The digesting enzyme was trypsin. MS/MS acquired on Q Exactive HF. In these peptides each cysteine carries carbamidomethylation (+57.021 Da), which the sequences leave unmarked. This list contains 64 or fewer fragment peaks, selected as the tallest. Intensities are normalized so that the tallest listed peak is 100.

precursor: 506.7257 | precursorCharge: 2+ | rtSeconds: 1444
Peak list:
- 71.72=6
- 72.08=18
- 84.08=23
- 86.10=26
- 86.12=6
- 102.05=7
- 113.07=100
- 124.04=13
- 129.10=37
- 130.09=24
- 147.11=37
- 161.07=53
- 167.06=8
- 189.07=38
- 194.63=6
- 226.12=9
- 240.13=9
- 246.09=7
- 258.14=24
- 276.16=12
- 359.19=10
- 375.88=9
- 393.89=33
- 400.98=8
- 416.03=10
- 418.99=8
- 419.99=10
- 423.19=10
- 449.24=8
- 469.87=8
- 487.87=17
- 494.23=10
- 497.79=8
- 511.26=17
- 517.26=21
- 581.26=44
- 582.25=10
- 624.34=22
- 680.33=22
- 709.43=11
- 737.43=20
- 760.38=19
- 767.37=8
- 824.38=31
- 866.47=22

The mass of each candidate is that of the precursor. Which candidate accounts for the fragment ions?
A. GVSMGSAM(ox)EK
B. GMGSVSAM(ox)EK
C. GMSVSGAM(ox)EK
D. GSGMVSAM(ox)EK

The answer is GMGSVSAM(ox)EK, option B. Totals of matched b and y ions: 5 for A, 10 for B, 6 for C and 6 for D.

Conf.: very high, 99%
Peak identities: 147.11 -> y1, 276.16 -> y2, 423.19 -> y3, 494.23 -> y4, 581.26 -> y5, 680.33 -> y6, 767.37 -> y7, 824.38 -> y8, 189.07 -> b2, 246.09 -> b3, 129.10 -> y1-H2O, 130.09 -> y1-NH3, 258.14 -> y2-H2O, 359.19 -> y3-CH4SO, 517.26 -> y5-CH4SO, 760.38 -> y8-CH4SO, 161.07 -> a2, 72.08 -> immonium V, 84.08 -> immonium K-NH3, 102.05 -> immonium E
Probably mixed in: RPQELIEK (2+, m/z 506.79): 511.26 -> b4, 624.34 -> b5, 737.43 -> b6, 866.47 -> b7